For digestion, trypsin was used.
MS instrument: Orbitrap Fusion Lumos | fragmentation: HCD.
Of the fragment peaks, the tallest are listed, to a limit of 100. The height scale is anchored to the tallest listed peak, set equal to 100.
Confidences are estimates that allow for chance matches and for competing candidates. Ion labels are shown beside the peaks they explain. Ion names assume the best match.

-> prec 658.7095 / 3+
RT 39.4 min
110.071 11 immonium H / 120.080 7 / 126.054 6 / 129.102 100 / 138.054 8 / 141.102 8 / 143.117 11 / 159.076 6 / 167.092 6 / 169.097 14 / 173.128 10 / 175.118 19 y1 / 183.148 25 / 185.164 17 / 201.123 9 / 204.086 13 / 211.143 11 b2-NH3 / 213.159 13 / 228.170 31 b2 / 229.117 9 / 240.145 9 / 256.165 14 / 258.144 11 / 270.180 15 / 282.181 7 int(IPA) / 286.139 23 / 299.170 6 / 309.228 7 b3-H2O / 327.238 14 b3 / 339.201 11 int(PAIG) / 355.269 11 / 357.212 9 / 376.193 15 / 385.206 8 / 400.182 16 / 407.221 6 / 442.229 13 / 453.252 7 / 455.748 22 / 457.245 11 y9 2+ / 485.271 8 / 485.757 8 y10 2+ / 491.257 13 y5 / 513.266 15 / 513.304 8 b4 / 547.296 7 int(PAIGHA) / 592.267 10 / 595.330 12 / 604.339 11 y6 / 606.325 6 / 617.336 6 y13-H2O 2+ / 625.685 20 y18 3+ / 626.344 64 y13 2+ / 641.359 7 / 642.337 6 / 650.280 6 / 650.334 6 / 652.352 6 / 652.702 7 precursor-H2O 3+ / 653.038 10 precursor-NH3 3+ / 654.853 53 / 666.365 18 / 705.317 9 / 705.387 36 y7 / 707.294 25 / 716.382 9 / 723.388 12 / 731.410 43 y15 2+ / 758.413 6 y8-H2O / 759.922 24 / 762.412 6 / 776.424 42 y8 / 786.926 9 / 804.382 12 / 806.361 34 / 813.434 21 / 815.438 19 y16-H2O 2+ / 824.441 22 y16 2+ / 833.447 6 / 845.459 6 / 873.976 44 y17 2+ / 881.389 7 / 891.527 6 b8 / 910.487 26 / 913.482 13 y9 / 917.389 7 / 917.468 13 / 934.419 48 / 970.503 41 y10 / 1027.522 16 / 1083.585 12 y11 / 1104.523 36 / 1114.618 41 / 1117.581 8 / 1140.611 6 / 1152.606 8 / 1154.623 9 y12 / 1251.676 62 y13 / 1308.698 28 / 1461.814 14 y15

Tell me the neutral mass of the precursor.
Evaluating 3 × (m/z − 1.00728) gives 1973.107 Da.

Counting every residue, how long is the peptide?
Length: 19 residues.

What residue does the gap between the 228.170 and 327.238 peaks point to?
The gap comes to 99.068. The residue that fits is valine (V), residue mass 99.068.

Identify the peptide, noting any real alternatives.
VKVE[Carbamidomethyl]PIPAIGHATLGTASR [strong]